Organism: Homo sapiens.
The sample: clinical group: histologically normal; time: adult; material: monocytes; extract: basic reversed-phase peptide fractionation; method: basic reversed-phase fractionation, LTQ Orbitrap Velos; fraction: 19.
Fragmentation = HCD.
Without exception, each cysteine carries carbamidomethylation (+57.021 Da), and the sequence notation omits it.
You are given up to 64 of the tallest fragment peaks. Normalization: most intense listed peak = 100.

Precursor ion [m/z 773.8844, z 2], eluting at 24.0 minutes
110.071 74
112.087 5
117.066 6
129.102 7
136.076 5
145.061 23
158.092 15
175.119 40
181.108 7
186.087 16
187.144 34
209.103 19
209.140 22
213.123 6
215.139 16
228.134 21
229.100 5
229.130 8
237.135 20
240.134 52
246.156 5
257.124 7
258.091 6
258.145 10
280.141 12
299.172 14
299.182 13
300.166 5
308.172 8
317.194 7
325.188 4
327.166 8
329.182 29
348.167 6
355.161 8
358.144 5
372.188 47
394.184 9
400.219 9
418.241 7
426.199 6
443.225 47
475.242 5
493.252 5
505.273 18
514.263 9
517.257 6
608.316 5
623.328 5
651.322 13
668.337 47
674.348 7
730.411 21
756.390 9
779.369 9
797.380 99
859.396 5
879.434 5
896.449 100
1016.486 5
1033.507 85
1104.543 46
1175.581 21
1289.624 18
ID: (carb)-TINAAHVEYSTAAR
Posterior probability: 0.99
Modifications: carbamylation on the N-terminus
Monoisotopic mass: 1545.7536 Da
Precursor mass error: +0.4 ppm
Cleavages seen: 13 of 13
Protein: Elongation factor Tu, mitochondrial (TUFM, P49411)
Peak annotations:
immonium H: 110.071
immonium R-NH3: 112.087
a1: 117.066
immonium Y: 136.076
b1: 145.061
y1-NH3: 158.092
y1: 175.119
int(AH-CO): 181.108
int(NA): 186.087
int(AH): 209.103
int(HV-CO): 209.140
int(IN): 228.134
y2-NH3: 229.130
int(HV): 237.135
b2-H2O: 240.134
y2: 246.156
int(NAA): 257.124
b2: 258.145
int(AAH): 280.141
int(INA): 299.172
y3-H2O: 299.182
y3-NH3: 300.166
int(AHV): 308.172
y3: 317.194
b3-NH3: 355.161
b3: 372.188
int(NAAH): 394.184
y4: 418.241
b4-NH3: 426.199
b4: 443.225
y5: 505.273
b5: 514.263
y9(2+): 517.257
a6: 623.328
b6: 651.322
y6: 668.337
y7-H2O: 779.369
y7: 797.380
b8: 879.434
y8: 896.449
y9-NH3: 1016.486
y9: 1033.507
y10: 1104.543
y11: 1175.581
y12: 1289.624